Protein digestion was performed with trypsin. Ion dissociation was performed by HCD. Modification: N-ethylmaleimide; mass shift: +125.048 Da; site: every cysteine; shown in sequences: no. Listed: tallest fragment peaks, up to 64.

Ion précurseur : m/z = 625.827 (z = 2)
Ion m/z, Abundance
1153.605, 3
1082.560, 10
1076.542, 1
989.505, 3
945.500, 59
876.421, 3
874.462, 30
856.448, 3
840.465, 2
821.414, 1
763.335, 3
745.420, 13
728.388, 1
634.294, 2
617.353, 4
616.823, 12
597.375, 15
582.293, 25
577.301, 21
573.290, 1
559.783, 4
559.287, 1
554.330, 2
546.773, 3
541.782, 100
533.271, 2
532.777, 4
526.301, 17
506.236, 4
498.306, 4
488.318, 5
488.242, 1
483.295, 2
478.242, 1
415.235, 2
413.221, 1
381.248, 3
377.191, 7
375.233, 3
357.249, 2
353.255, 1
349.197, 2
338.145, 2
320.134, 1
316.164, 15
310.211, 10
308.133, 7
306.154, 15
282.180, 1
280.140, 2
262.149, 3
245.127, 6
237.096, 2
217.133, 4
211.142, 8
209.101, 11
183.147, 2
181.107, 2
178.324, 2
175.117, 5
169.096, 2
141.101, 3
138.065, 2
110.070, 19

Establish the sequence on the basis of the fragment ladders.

The 2+ precursor ion, m/z 625.827, has neutral mass 1249.639 Da.

Starting from water plus a proton (19.018), the y series reads from the C-terminus:
y1 175.117: +156.099 = R
y2 262.149: +87.032 = S
y3 375.233: +113.084 = L/I
y4 488.318: +113.085 = L/I
y6 745.420: +257.102 = maybe A + W, or E + Q; order not shown
y7 874.462: +129.042 = E
y8 945.500: +71.038 = A
y9 1082.560: +137.060 = H
y10 1153.605: +71.045 = A
How far from the last y ion to MH+? 97.04 = P

The b ladder begins at 1.007 (a proton) and is read from the N-terminus:
b2 169.096: +168.089 = maybe A + P; order not shown
b3 306.154: +137.058 = H
b4 377.191: +71.037 = A
b5 506.236: +129.045 = E
b6 634.294: +128.058 = Q
b7 763.335: +129.041 = E
b8 876.421: +113.086 = L/I
b9 989.505: +113.084 = L/I
b10 1076.542: +87.037 = S
From: last b ion; to: whole peptide (MH+ - H2O); difference: 156.09 = R

It matches PAHAEQELLSR, which is 1249.641 Da by calculation. Note that the steps do not separate L from I.

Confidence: very high
Fragment assignments:
- y9^2, 541.782
- y8, 945.500
- y7, 874.462
- y10^2, 577.301
- Imm-H, 110.070
- b3, 306.154
- y6, 745.420
- p-H2O^2, 616.823
- AH internal, 209.101
- y9, 1082.560
- b4, 377.191
- y2-NH3, 245.127
- y4, 488.318
- y1, 175.117
- y9-H2O^2, 532.777
- b5, 506.236
- b7, 763.335
- a2, 141.101
- b9, 989.505
- y10, 1153.605
- b8, 876.421
- y2, 262.149
- y7-H2O, 856.448
- y3, 375.233
- b2, 169.096
- AH-CO internal, 181.107
- y9-NH3^2, 533.271
- a4, 349.197
- AHA internal, 280.140
- HAE internal, 338.145
- b6, 634.294
- b10, 1076.542
- HAE-H2O internal, 320.134
- y6-NH3, 728.388
- a5, 478.242